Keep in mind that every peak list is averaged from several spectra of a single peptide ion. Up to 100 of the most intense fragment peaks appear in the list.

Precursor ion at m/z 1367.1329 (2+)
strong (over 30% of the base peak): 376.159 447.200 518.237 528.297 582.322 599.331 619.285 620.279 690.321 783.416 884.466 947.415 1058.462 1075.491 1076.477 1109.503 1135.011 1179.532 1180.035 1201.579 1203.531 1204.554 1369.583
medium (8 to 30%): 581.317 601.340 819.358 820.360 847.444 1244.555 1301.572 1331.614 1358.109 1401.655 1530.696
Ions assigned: 619.285 = y6; 599.331 = b6; 1075.491 = y10; 518.237 = y5; 1203.531 = y12; 690.321 = y7; 447.200 = y4; 528.297 = b5; 1076.477 = y10 isotope; 947.415 = y9; 783.416 = b8; 1201.579 = b12; 620.279 = y6 isotope; 884.466 = b9; 1204.554 = y12 isotope; 376.159 = y3; 1058.462 = y10-NH3; 1358.109 = precursor-H2O++; 1530.696 = b15; 581.317 = b6-H2O; 1401.655 = b14; 819.358 = y8
Match: TVVVEAPSTSTEEAEGAQQEATAAEDI - secure
Modified residues: none; Molecular formula: C112H181N29O50; Theoretical neutral mass: 2732.2512 Da; Cleavages seen: 15 of 26

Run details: The origin of the sample is Zea mays. Fragmentation was done with CID.